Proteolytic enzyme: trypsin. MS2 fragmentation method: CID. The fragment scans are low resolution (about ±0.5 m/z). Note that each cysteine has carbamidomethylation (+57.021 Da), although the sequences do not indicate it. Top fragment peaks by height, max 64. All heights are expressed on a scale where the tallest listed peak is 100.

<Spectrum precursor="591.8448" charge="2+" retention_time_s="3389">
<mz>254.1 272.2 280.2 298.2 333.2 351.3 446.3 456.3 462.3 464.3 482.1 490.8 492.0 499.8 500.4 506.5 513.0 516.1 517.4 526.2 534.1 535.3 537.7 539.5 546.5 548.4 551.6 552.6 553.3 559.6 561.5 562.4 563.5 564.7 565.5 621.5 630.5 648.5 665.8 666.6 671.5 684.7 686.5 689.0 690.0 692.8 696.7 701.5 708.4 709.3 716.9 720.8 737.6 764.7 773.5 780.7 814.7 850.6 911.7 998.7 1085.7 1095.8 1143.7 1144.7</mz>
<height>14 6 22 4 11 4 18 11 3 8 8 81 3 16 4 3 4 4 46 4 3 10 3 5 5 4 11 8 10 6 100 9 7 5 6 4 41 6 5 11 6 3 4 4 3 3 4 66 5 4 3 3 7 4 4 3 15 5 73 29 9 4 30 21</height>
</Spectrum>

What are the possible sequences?
LPGTLALAPSSR 99%

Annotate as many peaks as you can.
446.3 y4, 517.4 y5 +A, 630.5 y6 +L, 701.5 y7 +A, 814.7 y8 +L, 553.3 b6, 666.6 b7 +L, 737.6 b8 +A, 464.3 b5-H2O, 648.5 b7-H2O, 535.3 b6-H2O or y11^2+

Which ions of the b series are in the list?
b6, b7 and b8.

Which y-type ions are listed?
y4, y5, y6, y7 and y8.

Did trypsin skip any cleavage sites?
There are none.

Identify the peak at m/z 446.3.
You are looking at y4 at m/z 446.3, which corresponds to the last 4 residues (PSSR), charge 1+.